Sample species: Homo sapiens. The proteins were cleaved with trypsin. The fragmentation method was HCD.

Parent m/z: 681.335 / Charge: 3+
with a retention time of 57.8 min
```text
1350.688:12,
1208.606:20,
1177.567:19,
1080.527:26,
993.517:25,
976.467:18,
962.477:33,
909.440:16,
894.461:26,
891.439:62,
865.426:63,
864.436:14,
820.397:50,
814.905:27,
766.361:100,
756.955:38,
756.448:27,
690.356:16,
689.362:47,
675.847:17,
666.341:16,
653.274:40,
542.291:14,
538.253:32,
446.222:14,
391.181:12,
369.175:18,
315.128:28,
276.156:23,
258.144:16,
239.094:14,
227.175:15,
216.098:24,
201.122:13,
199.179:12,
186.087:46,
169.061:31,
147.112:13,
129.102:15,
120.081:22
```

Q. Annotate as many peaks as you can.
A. y1 = 147.112 | y2 = 276.156 | y3 = 391.181 | y4 = 538.253 | y5 = 653.274 | y6 = 766.361 | y7 = 865.426 | y9 = 1080.527 | b5 = 542.291 | b6 = 689.362 | b7 = 820.397 | b8 = 891.439 | b8^2 = 446.222 | b9 = 962.477 | b11 = 1177.567 | y1-H2O = 129.102 | y2-H2O = 258.144 | y8-NH3 = 976.467 | int. GQ = 186.087 | int. SQ = 216.098 | int. GQE = 315.128 | F immonium = 120.081

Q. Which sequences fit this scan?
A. KGQEVFMAASQVLDFDEK
P(correct): 0.99